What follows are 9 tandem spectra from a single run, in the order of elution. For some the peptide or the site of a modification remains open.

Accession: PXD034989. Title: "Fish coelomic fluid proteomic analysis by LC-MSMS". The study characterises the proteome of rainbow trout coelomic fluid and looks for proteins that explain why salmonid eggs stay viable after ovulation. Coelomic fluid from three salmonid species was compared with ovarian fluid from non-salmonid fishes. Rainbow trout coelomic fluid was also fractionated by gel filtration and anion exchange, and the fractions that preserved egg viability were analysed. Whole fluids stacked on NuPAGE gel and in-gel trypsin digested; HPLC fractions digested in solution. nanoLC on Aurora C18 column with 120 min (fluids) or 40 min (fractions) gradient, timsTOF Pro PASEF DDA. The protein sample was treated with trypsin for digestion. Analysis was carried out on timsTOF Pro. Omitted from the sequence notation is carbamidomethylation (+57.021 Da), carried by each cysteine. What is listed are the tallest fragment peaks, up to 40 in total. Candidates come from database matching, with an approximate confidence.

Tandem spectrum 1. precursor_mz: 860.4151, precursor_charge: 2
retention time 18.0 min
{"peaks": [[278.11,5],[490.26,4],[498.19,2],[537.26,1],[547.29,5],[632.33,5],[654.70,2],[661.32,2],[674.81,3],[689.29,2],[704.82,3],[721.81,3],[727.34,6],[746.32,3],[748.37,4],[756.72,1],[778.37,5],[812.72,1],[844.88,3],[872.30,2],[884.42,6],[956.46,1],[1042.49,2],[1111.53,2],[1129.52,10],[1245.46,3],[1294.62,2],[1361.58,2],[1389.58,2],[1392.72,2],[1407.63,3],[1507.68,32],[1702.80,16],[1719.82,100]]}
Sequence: VITNYSSAHDNSGNLK
Certainty: highly likely
Matched intensity: 68%
Peak annotations:
1719.82 precursor
1507.68 y14
1129.52 y11
884.42 y8
778.37 b15-18(2+)
632.33 y6
721.81 b14-18(2+)
661.32 b6-17
1042.49 y10
956.46 b9-17

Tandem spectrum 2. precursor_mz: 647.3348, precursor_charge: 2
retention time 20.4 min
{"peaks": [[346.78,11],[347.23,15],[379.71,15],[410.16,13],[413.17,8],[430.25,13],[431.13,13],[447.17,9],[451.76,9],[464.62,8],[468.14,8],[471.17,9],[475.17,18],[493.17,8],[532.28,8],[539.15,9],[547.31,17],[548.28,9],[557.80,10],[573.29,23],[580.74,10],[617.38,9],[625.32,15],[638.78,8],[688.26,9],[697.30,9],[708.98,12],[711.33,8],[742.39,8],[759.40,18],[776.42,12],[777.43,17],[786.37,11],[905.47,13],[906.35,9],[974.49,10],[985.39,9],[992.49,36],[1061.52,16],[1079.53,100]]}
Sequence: TISSEQTVVSSR
Certainty: highly likely
Matched intensity: 44%
Peak annotations:
1079.53 y10
992.49 y9
759.40 y7-17
547.31 y5
1061.52 y10-18
379.71 y7-18(2+)
430.25 y4-18
905.47 y8
776.42 y7
974.49 y9-18

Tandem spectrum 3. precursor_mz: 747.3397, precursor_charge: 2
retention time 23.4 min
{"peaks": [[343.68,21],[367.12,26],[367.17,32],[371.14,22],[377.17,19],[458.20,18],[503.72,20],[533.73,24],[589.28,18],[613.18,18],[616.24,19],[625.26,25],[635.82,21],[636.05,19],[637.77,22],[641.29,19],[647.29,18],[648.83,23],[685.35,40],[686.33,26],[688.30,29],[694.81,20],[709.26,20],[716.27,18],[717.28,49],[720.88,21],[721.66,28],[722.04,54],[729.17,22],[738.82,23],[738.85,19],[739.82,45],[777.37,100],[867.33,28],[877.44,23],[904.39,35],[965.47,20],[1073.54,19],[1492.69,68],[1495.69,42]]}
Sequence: TNEGESVTLDSGER
Certainty: about even
Peak annotations:
777.37 y7
688.30 y13-17(2+)
738.82 precursor-17(2+)

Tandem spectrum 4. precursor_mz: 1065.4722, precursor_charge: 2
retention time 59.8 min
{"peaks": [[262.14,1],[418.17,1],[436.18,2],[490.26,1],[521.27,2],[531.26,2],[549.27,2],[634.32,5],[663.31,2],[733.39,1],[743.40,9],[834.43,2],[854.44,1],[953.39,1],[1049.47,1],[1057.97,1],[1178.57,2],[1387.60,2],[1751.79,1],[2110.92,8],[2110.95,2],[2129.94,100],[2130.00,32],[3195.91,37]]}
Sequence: SGFSGINCETDQTVCVIDK
Certainty: highly likely
Matched intensity: 57%
Peak annotations:
2129.94 precursor
634.32 y5
1178.57 y10
521.27 a6
549.27 b6
436.18 b5
834.43 y7
663.31 b7
531.26 b6-18
733.39 y6
1751.79 y15
262.14 y2
418.17 b5-18

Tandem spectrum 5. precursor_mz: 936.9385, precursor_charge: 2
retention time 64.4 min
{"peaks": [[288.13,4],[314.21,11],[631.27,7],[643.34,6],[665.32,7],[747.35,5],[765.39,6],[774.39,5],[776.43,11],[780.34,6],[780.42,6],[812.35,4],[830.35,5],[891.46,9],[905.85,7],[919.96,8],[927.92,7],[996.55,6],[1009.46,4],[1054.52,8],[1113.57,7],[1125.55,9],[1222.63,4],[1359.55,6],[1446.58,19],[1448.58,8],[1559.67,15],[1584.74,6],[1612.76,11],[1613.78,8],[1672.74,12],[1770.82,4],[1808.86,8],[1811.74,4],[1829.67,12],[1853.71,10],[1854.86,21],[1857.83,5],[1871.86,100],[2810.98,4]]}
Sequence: SLLISM[Oxidation]GM[Oxidation]EDVFNEQK
Certainty: highly likely
Matched intensity: 20%
Peak annotations:
1446.58 y12
1559.67 y13
1672.74 y14
314.21 b3
665.32 y5
1359.55 y11
780.34 y13(2+)
643.34 b6-18
Probable co-eluting peptide: IFTNTGNAYDPNTGIFK, 2+, precursor 936.96. Ions: y7 776.43, y8 891.46, y9 1054.52, y10 1125.55, y15 1612.76

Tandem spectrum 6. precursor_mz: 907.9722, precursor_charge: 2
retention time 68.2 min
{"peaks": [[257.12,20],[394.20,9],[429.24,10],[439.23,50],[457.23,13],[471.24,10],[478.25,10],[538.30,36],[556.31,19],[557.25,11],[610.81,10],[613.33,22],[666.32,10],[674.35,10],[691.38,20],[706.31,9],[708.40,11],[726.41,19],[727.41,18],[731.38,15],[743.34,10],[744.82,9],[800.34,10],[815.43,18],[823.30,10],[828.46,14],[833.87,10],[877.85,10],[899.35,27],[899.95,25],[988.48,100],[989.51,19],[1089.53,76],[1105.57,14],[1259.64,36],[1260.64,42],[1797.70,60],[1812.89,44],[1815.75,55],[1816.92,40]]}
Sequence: ANAVTVGITPDASCIIGR
Certainty: highly likely
Matched intensity: 47%
Peak annotations:
988.48 y9
1089.53 y10
439.23 b5-18
1260.64 y12 iso1
1259.64 y12
538.30 b6-18
613.33 b7
257.12 b3
726.41 b8
556.31 b6
815.43 y16(2+)
708.40 b8-18

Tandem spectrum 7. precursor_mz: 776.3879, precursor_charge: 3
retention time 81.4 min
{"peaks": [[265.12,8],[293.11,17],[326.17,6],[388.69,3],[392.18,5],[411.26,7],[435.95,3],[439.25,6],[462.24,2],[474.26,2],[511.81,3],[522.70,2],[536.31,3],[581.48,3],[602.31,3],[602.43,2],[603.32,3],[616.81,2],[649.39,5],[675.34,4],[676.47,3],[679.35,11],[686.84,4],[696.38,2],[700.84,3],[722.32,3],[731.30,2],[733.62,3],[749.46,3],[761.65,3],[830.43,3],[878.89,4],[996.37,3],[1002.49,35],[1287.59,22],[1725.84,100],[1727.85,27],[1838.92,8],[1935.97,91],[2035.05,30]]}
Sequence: YEVPIPLDLPGMPETEENKR
Certainty: highly likely
Matched intensity: 77%
Peak annotations:
1725.84 y15
1935.97 y17
1002.49 y8
2035.05 y18
1287.59 y11
293.11 b2
265.12 a2
1838.92 y16
326.17 int EVP
439.25 int EVPI
392.18 b3
675.34 y5
700.84 y12(2+)
388.69 y6(2+)
536.31 int PIPLD
602.31 b5

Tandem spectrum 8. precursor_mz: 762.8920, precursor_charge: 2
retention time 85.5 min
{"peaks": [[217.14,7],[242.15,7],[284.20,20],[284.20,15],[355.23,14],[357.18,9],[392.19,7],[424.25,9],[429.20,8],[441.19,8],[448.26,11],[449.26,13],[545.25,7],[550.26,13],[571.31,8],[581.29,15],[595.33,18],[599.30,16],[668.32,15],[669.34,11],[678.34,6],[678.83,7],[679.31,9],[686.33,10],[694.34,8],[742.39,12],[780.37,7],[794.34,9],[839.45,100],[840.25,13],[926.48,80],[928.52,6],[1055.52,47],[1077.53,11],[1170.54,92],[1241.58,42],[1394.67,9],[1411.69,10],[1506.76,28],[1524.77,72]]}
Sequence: LGLADESPFFAMVK
Certainty: almost certain
Matched intensity: 78%
Peak annotations:
839.45 y7
1170.54 y10
926.48 y8
1524.77 precursor
1055.52 y9
1241.58 y11
284.20 b3
595.33 y5
599.30 b6
668.32 b7-18
581.29 b6-18
355.23 b4
742.39 y6
1077.53 b10
448.26 y4
1411.69 y13
686.33 b7
1394.67 y13-17
357.18 int GLAD
429.20 int LADE
571.31 a6
392.19 int PFF
242.15 int GLA

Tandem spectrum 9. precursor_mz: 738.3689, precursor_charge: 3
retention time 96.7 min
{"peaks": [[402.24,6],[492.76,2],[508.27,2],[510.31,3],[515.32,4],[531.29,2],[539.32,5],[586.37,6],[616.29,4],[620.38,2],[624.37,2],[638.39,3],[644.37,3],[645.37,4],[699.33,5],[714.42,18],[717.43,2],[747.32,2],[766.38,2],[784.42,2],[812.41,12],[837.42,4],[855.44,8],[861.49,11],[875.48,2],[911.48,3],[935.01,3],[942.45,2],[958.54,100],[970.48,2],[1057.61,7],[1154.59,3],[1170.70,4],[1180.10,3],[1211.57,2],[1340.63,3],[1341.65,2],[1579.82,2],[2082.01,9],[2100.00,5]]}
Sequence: IDFNQLHDEVQMVLDQIR
Certainty: about even
Peak annotations:
2082.01 y17-18
2100.00 y17
644.37 y5
531.29 y4
492.76 y8-18(2+)
1211.57 b10